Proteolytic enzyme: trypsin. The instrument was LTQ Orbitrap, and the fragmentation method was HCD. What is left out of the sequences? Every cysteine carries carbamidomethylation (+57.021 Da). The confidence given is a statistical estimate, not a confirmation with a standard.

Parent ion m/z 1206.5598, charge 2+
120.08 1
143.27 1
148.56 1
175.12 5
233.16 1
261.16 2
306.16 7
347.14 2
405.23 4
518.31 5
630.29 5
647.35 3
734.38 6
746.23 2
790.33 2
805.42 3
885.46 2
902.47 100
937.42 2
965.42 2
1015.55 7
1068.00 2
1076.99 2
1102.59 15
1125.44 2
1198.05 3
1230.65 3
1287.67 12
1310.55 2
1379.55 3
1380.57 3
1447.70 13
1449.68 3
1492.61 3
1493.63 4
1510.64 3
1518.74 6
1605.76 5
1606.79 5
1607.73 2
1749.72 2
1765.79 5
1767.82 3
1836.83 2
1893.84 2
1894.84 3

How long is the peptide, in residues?
23 amino acid residues.

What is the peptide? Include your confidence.
LFGNSGACSACGQSIPASELVMR
Estimated confidence: confident, 99%
Could also be: none found

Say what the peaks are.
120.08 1 [imm F]
143.27 1 [?]
148.56 1 [?]
175.12 5 [y1]
233.16 1 [a2]
261.16 2 [b2]
306.16 7 [y2]
347.14 2 [?]
405.23 4 [y3]
518.31 5 [y4]
630.29 5 [b7-NH3]
647.35 3 [y5]
734.38 6 [y6]
746.23 2 [?]
790.33 2 [b8-NH3]
805.42 3 [y7]
885.46 2 [y8-NH3]
902.47 100 [y8]
937.42 2 [a10]
965.42 2 [b10]
1015.55 7 [y9]
1068.00 2 [?]
1076.99 2 [?]
1102.59 15 [y10]
1125.44 2 [b11]
1198.05 3 [precursor-NH3 2+]
1230.65 3 [y11]
1287.67 12 [y12]
1310.55 2 [?]
1379.55 3 [b14-H2O]
1380.57 3 [?]
1447.70 13 [y13]
1449.68 3 [?]
1492.61 3 [b15-H2O]
1493.63 4 [b15-NH3]
1510.64 3 [b15]
1518.74 6 [y14]
1605.76 5 [y15]
1606.79 5 [?]
1607.73 2 [?]
1749.72 2 [?]
1765.79 5 [?]
1767.82 3 [?]
1836.83 2 [y17]
1893.84 2 [y18]
1894.84 3 [b19]

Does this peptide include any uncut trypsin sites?
There are none.

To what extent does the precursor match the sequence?
The deviation from the calculated m/z of 1206.5589 is +0.8 ppm.

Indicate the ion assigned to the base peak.
At m/z 902.47: y8, corresponding to the last 8 residues (PASELVMR), charge 1+.

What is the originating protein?
LIM domain transcription factor LMO4 (LMO4, P61968), residues 80 to 102.